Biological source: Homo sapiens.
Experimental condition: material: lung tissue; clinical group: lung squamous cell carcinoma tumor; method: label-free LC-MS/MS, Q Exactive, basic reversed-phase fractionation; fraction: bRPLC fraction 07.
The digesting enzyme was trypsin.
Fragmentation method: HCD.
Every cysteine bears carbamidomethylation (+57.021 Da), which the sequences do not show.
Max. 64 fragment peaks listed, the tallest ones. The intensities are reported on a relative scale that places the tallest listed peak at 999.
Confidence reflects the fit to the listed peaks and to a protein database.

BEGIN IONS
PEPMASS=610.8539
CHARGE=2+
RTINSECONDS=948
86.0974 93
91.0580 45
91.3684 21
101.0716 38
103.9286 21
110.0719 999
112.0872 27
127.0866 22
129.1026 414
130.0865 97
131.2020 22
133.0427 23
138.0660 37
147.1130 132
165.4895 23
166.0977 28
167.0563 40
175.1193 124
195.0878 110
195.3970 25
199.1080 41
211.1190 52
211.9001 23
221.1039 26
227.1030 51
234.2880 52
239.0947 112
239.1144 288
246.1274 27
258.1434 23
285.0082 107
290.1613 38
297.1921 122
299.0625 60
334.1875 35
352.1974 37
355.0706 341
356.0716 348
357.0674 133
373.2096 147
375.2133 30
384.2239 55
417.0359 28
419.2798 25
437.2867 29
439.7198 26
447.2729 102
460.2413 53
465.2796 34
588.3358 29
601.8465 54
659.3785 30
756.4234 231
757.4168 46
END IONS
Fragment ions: y1 +K at 147.1130; y3 +PE at 373.2096; y4 +S at 460.2413; y5 +K at 588.3358; y6 +A at 659.3785; y7 +P at 756.4234; b2 +HT at 239.1144; b3 +I at 352.1974; b4 +I at 465.2796; y1-H2O at 129.1026; y1-NH3 at 130.0865; y2-H2O at 258.1434; b2-H2O at 221.1039; b3-H2O at 334.1875; b4-H2O at 447.2729; a2 at 211.1190; a4 at 437.2867; parent-H2O++ at 601.8465; int PE-CO at 199.1080; int PE at 227.1030; int PAK at 297.1921; int PAKS at 384.2239; immonium L/I at 86.0974; immonium H at 110.0719
Interpretation: HTIIPAKSPEK [confident]
Modifications: none; Molecular formula: C55H93N15O16; Bonds covered: 8 of 10; Source protein: Myoferlin (MYOF, Q9NZM1); Organism: Homo sapiens; Residues the ladder does not order: H1-T2, P9-E10